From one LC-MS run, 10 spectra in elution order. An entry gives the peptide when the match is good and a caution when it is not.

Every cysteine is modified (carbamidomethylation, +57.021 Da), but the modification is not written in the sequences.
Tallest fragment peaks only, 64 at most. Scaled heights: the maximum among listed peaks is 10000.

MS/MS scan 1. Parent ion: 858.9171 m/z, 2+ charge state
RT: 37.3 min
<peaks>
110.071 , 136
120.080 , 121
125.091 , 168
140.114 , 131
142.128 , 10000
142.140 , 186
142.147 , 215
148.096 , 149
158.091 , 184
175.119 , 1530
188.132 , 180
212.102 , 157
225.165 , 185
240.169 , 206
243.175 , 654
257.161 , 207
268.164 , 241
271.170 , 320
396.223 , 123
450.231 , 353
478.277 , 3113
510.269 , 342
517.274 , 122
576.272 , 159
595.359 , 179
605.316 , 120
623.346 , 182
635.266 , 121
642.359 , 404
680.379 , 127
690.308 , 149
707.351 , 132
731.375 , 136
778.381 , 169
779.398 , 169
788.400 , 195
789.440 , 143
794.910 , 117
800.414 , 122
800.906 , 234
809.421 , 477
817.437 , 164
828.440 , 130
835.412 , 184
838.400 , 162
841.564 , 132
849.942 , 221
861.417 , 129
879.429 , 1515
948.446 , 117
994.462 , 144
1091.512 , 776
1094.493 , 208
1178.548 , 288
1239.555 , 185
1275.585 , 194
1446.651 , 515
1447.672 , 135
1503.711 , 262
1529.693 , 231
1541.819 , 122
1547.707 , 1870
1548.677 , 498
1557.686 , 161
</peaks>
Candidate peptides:
* [Dimethyl:2H(4)]-HTGPNSPDTANDGFVR - fairly confident
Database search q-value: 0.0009
Peaks accounted for: 142.128 -> a1 | 478.277 -> y4 | 1547.707 -> y15 | 175.119 -> y1 | 879.429 -> y8 | 1091.512 -> y10 | 243.175 -> a2 | 1446.651 -> y14 | 271.170 -> b2 | 1178.548 -> y11 | 1529.693 -> y15-H2O | 257.161 -> y2-NH3 | 1239.555 -> b12 | 158.091 -> y1-NH3 | 778.381 -> y7 | 838.400 -> b8 | 576.272 -> y5-NH3 | 212.102 -> PN internal | 994.462 -> y9 | 110.071 -> H immonium | 707.351 -> y6 | 861.417 -> y8-H2O | 120.080 -> F immonium

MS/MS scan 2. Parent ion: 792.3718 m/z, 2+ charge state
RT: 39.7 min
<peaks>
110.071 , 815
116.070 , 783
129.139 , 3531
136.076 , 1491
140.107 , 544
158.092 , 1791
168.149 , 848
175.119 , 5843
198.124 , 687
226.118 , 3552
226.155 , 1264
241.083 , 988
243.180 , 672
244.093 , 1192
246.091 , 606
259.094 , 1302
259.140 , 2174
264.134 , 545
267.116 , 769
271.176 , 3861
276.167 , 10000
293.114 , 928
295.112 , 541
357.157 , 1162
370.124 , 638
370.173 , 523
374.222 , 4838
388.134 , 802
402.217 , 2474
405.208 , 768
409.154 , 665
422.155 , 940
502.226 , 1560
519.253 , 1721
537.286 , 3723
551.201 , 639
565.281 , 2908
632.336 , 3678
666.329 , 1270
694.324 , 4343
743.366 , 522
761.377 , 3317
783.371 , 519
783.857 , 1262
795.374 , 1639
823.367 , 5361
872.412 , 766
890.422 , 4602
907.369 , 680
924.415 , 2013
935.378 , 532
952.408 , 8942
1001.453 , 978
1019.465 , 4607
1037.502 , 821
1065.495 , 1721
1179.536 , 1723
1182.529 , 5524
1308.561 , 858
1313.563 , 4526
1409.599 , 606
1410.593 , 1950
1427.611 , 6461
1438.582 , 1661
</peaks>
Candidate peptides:
* K[Dimethyl]NMYEEEINETR - tentative
* [Dimethyl]-KNMYEEEINETR - tentative
The fragments leave the site open.
Peaks accounted for, assuming the first: 276.167 -> y2 | 952.408 -> b7 | 1427.611 -> y11 | 175.119 -> y1 | 1182.529 -> y9 | 823.367 -> b6 | 374.222 -> a3 | 1019.465 -> y8 | 890.422 -> y7 | 1313.563 -> y10 | 694.324 -> b5 | 271.176 -> b2 | 537.286 -> a4 | 632.336 -> y5 | 129.139 -> a1 | 761.377 -> y6 | 565.281 -> b4 | 402.217 -> b3 | 259.140 -> y2-NH3 | 924.415 -> a7 | 1410.593 -> y11-NH3 | 158.092 -> y1-NH3 | 1179.536 -> b9 | 519.253 -> y4 | 1065.495 -> b8 | 795.374 -> a6 | 502.226 -> y4-NH3 | 136.076 -> Y immonium | 259.094 -> EE internal | 666.329 -> a5 | 783.857 -> parent-NH3++ | 244.093 -> NE internal | 241.083 -> EE-H2O internal | 1001.453 -> y8-H2O | 422.155 -> YEE internal | 293.114 -> YE internal | 1037.502 -> a8 | 388.134 -> EEE internal | 267.116 -> MY-CO internal | 405.208 -> y3 | 872.412 -> y7-H2O | 243.180 -> a2 | 409.154 -> NMY internal | 551.201 -> YEEE internal | 370.124 -> EEE-H2O internal | 246.091 -> NM internal | 295.112 -> MY internal | 935.378 -> b7-NH3 | 743.366 -> y6-H2O | 783.371 -> parent-H2O++

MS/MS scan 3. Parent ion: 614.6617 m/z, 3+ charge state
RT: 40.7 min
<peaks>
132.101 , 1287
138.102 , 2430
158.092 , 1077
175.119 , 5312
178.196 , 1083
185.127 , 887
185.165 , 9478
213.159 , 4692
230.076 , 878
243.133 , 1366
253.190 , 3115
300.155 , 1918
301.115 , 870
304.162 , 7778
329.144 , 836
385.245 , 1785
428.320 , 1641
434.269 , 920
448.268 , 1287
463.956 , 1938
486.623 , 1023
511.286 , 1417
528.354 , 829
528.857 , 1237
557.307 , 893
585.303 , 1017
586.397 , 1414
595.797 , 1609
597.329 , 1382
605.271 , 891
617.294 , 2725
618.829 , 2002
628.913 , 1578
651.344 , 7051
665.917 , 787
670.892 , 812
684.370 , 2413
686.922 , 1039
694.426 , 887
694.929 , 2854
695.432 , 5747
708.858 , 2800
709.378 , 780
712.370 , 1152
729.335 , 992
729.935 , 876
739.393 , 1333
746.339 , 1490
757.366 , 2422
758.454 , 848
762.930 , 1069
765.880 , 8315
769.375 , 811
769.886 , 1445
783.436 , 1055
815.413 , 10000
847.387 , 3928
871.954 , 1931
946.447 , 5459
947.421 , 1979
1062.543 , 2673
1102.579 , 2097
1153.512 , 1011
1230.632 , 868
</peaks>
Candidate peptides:
* VLVNDAQK[Dimethyl]VTEGQQER - fairly confident
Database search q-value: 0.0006
Peaks accounted for: 815.413 -> y14++ | 185.165 -> a2 | 765.880 -> y13++ | 304.162 -> y2 | 651.344 -> y11++ | 946.447 -> y8 | 175.119 -> y1 | 213.159 -> b2 | 847.387 -> y7 | 708.858 -> y12++ | 617.294 -> y5 | 757.366 -> y13-NH3++ | 1102.579 -> y9 | 871.954 -> y15++ | 746.339 -> y6 | 158.092 -> y1-NH3 | 230.076 -> ND internal | 301.115 -> NDA internal | 1230.632 -> y10 | 329.144 -> VND internal

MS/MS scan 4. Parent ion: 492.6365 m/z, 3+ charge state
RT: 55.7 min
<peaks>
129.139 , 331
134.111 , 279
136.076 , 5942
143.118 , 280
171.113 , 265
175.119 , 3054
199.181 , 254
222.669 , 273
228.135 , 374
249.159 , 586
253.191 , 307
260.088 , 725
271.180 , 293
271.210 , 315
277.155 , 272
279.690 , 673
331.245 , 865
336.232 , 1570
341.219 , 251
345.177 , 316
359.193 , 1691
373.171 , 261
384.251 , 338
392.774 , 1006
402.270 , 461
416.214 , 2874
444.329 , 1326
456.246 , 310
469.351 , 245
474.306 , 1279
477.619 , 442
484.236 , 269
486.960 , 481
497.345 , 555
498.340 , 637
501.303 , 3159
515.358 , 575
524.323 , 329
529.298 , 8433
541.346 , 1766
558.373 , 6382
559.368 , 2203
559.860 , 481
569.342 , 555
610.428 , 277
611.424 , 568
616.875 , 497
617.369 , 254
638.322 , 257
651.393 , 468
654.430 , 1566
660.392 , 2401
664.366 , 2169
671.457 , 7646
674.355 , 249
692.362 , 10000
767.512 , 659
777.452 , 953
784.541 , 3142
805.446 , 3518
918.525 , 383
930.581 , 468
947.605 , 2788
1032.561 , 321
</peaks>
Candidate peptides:
* K[Dimethyl]SDGIYIINLK[Dimethyl]R - fairly confident
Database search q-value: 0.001
Peaks accounted for: 692.362 -> b6 | 529.298 -> b5 | 671.457 -> y5 | 558.373 -> y4 | 136.076 -> Y immonium | 805.446 -> b7 | 501.303 -> a5 | 784.541 -> y6 | 175.119 -> y1 | 416.214 -> b4 | 947.605 -> y7 | 660.392 -> y11++ | 664.366 -> a6 | 541.346 -> y4-NH3 | 359.193 -> b3 | 336.232 -> y5++ | 654.430 -> y5-NH3 | 444.329 -> y3 | 474.306 -> y7++ | 392.774 -> y6++ | 777.452 -> a7 | 331.245 -> y2 | 260.088 -> SDG internal | 279.690 -> y4++ | 767.512 -> y6-NH3 | 249.159 -> IY-CO internal | 497.345 -> INLK[Dimethyl] internal | 616.875 -> y10++ | 486.960 -> parent-NH3+++ | 651.393 -> b11++ | 930.581 -> y7-NH3 | 918.525 -> b8 | 228.135 -> IN internal | 129.139 -> a1 | 143.118 -> GI-CO internal | 222.669 -> y3++ | 277.155 -> IY internal | 171.113 -> GI internal | 373.171 -> SDGI internal | 341.219 -> IIN internal | 674.355 -> b6-H2O

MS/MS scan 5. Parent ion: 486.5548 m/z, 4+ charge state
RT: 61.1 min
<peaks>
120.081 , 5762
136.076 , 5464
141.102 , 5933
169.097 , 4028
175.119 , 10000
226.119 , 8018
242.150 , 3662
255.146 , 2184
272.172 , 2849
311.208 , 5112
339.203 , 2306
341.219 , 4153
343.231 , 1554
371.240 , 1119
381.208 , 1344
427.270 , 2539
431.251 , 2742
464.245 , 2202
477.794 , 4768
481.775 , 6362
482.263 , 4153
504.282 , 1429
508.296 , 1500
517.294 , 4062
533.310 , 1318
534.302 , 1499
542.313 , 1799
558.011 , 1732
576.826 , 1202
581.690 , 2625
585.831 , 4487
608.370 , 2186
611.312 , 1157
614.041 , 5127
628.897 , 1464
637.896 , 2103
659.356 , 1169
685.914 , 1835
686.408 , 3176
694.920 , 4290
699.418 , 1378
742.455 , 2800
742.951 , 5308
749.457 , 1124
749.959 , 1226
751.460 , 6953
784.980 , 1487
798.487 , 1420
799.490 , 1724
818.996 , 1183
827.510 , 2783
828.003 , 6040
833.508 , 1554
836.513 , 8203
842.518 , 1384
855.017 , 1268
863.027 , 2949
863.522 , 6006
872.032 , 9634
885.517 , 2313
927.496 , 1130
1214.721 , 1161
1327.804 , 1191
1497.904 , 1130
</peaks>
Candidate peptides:
* [Dimethyl:2H(4)]-APAGILNGK[Dimethyl:2H(4)]LVSAQIRDR - tentative
Peaks accounted for: 175.119 -> y1 | 872.032 -> y16++ | 836.513 -> y15++ | 226.119 -> PAG internal | 751.460 -> y13++ | 828.003 -> y15-NH3++ | 863.522 -> y16-NH3++ | 141.102 -> PA-CO internal | 742.951 -> y13-NH3++ | 614.041 -> y17+++ | 694.920 -> y12++ | 341.219 -> ILN internal | 169.097 -> PA internal | 242.150 -> QI internal | 686.408 -> y12-NH3++ | 863.027 -> y16-H2O++ | 742.455 -> y13-H2O++ | 827.510 -> y15-H2O++ | 581.690 -> y16+++ | 339.203 -> PAGI internal | 637.896 -> y11++ | 685.914 -> y12-H2O++ | 558.011 -> y15+++ | 799.490 -> y14-NH3++ | 628.897 -> y11-H2O++ | 927.496 -> y8-NH3

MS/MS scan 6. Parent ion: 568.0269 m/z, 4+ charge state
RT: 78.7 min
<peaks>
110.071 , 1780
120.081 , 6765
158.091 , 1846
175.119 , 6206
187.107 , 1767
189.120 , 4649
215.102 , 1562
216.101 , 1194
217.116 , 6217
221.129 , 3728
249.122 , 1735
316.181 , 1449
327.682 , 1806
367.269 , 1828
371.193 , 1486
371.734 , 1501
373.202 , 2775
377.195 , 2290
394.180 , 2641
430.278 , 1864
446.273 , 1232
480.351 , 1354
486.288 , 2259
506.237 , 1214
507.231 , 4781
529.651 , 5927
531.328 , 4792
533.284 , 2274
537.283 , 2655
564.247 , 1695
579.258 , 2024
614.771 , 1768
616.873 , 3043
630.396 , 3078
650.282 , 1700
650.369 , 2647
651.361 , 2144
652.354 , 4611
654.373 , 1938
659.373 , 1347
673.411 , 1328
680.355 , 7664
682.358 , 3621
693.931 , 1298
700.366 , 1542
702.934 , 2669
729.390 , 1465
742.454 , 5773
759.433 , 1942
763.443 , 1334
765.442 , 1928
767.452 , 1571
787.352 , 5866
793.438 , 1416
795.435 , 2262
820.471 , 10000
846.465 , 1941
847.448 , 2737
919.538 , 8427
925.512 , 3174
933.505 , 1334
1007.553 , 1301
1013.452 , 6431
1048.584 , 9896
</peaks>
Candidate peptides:
* [Dimethyl]-SRGFGFITFTNPEHASDAMR - fairly confident
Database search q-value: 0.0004
Peaks accounted for: 680.355 -> b6 | 120.081 -> F immonium | 1013.452 -> y9 | 175.119 -> y1 | 787.352 -> y7 | 507.231 -> y9++ | 652.354 -> a6 | 394.180 -> y7++ | 377.195 -> y3 | 533.284 -> b5 | 579.258 -> y5 | 765.442 -> a7 | 158.091 -> y1-NH3 | 110.071 -> H immonium | 614.771 -> y11++ | 650.282 -> y6 | 564.247 -> y10++ | 793.438 -> b7

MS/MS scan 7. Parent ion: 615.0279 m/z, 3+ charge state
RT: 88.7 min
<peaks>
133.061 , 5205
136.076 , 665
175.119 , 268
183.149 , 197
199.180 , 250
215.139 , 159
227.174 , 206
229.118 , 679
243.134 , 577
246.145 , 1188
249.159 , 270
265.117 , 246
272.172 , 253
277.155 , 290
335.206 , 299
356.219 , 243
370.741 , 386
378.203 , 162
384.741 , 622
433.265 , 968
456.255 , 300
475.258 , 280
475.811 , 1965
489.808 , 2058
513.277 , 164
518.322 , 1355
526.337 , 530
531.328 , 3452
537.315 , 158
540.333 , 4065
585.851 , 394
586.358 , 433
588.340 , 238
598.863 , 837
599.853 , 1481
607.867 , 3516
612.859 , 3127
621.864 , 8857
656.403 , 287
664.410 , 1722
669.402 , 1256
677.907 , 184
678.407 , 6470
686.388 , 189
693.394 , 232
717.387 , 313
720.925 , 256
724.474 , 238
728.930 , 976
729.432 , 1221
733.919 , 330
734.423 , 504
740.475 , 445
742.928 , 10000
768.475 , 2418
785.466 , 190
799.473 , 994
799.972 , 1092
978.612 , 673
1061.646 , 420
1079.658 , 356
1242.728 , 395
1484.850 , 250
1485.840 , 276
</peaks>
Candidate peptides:
* GNQK[Dimethyl]GK[Dimethyl]VPITYLELLN - fairly confident
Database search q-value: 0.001
Peaks accounted for: 742.928 -> b13++ | 621.864 -> b11++ | 678.407 -> b12++ | 133.061 -> y1 | 540.333 -> b10++ | 531.328 -> b10-H2O++ | 612.859 -> b11-H2O++ | 768.475 -> b7 | 489.808 -> b9++ | 669.402 -> b6 | 246.145 -> y2 | 799.972 -> b14++ iso1 | 799.473 -> b14++ | 433.265 -> b8++ | 229.118 -> y2-NH3 | 978.612 -> b9 | 136.076 -> Y immonium | 384.741 -> b7++ | 243.134 -> LE internal | 734.423 -> b13-H2O++ iso1 | 740.475 -> a7 | 1061.646 -> b10-H2O | 1242.728 -> b11 | 1079.658 -> b10 | 733.919 -> b13-H2O++ | 717.387 -> PITYLE internal | 456.255 -> b4 | 335.206 -> b6++ | 277.155 -> YL internal | 475.258 -> PITY internal | 249.159 -> YL-CO internal | 1484.850 -> b13 | 199.180 -> LL-CO internal | 265.117 -> TY internal | 356.219 -> LEL internal | 588.340 -> PITYL internal | 227.174 -> LL internal | 513.277 -> b5 | 378.203 -> ITY internal | 215.139 -> IT internal

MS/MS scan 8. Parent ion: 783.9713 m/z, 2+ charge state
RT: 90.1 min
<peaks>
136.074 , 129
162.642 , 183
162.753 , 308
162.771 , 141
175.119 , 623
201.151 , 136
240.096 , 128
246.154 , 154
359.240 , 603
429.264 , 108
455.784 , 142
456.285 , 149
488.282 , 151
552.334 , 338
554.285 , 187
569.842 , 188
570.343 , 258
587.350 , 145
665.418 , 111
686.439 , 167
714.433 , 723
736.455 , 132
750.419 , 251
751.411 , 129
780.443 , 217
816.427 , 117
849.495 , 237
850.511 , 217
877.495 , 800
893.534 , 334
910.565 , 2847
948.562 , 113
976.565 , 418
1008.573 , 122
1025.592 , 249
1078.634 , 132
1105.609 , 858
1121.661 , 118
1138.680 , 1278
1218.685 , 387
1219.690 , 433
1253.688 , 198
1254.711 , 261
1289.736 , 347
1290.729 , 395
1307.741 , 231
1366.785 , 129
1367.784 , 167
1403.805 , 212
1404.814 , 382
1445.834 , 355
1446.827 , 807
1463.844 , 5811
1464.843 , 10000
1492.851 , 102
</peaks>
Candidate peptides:
* [Dimethyl:2H(4)]-APLDLDK[Dimethyl:2H(4)]YVEIAR - fairly confident
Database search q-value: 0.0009
Peaks accounted for: 1464.843 -> y12 iso1 | 1463.844 -> y12 | 910.565 -> y7 | 1138.680 -> y9 | 1446.827 -> y12-NH3 | 714.433 -> PLDLDK[Dimethyl:2H(4)] internal | 175.119 -> y1 | 359.240 -> y3 | 1445.834 -> y12-H2O | 552.334 -> LDK[Dimethyl:2H(4)]Y internal | 893.534 -> y7-NH3 | 570.343 -> y9++ iso1 | 750.419 -> y6 | 1025.592 -> y8 | 1253.688 -> y10 | 569.842 -> y9++ | 554.285 -> PLDLD internal | 1367.784 -> y11 iso1 | 246.154 -> y2 | 488.282 -> y4 | 456.285 -> y7++ iso1 | 587.350 -> y5 | 455.784 -> y7++ | 201.151 -> b2 | 136.074 -> Y immonium | 1366.785 -> y11 | 1008.573 -> y8-NH3 | 1121.661 -> y9-NH3 | 429.264 -> b4

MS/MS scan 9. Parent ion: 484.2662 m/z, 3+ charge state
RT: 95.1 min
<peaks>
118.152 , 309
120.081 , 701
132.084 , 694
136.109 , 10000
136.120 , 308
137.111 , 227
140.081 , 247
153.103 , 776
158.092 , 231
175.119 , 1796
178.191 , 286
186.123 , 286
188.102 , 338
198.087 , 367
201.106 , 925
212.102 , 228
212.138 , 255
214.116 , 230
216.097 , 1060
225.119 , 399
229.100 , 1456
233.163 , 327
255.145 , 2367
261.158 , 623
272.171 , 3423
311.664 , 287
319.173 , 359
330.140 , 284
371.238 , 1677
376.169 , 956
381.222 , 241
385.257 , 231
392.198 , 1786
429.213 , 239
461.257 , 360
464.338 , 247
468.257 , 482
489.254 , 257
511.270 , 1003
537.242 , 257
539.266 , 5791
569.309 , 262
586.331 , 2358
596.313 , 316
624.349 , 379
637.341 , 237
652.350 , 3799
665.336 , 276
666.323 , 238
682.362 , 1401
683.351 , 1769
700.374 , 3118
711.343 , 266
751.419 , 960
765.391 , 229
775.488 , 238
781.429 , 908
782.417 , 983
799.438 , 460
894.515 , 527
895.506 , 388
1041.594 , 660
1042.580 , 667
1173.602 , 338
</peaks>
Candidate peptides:
* [Dimethyl:2H(4)]-MPMFIVNTNVPR - fairly confident
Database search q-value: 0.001
Peaks accounted for: 136.109 -> a1 | 539.266 -> b4 | 652.350 -> b5 | 272.171 -> y2 | 700.374 -> y6 | 255.145 -> y2-NH3 | 586.331 -> y5 | 175.119 -> y1 | 392.198 -> b3 | 683.351 -> y6-NH3 | 371.238 -> y3 | 229.100 -> PM internal | 682.362 -> y6-H2O | 216.097 -> NT internal | 511.270 -> a4 | 782.417 -> y7-NH3 | 751.419 -> b6 | 376.169 -> PMF internal | 201.106 -> PM-CO internal | 781.429 -> y7-H2O | 120.081 -> F immonium | 1041.594 -> y9-H2O | 261.158 -> b2 | 894.515 -> y8-H2O | 468.257 -> y4-NH3 | 799.438 -> y7 | 895.506 -> y8-NH3 | 198.087 -> NT-H2O internal | 1173.602 -> y10-NH3 | 188.102 -> NT-CO internal | 233.163 -> a2 | 186.123 -> y3++ | 330.140 -> NTN internal | 569.309 -> y5-NH3 | 489.254 -> PMFI internal | 158.092 -> y1-NH3 | 137.111 -> a1 iso1

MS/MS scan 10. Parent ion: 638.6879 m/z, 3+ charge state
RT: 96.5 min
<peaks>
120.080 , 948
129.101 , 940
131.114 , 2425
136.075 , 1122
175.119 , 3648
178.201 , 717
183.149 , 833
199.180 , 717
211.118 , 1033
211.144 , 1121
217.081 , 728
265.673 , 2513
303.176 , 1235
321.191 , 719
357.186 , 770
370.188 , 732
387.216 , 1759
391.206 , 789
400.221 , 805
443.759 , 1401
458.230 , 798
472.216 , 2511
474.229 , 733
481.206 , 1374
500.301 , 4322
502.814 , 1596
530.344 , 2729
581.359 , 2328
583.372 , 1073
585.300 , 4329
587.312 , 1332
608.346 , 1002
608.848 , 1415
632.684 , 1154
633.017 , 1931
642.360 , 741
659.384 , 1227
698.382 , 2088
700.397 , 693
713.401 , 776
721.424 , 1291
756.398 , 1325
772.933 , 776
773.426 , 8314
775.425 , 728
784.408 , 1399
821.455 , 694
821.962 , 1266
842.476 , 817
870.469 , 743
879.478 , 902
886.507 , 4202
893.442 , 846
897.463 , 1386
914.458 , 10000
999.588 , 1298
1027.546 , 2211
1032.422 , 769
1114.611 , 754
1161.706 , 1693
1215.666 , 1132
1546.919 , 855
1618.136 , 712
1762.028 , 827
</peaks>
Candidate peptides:
* SSNIQVGDLILVEKNQR isolated at M+1 - leaning
Peaks accounted for: 914.458 -> b9 | 773.426 -> y6 | 500.301 -> y8++ | 886.507 -> y7 | 175.119 -> y1 | 1027.546 -> b10 | 633.017 -> parent-NH3+++ iso1 | 387.216 -> y6++ | 443.759 -> y7++ | 756.398 -> y6-NH3 | 999.588 -> y8 | 303.176 -> y2 | 632.684 -> parent-NH3+++

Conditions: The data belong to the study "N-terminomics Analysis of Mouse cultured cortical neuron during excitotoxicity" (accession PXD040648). The sample derives from Mus musculus. Sample conditions: strain: C57BL/6; material: primary cortical neurons (embryonic, 7 days in vitro); medium: neurobasal medium with B27; extract: N-terminal peptide enrichment (TAILS); fraction: fraction 2. Proteins were digested with trypsin. Instrument used: LTQ Orbitrap. Fragmentation used: HCD.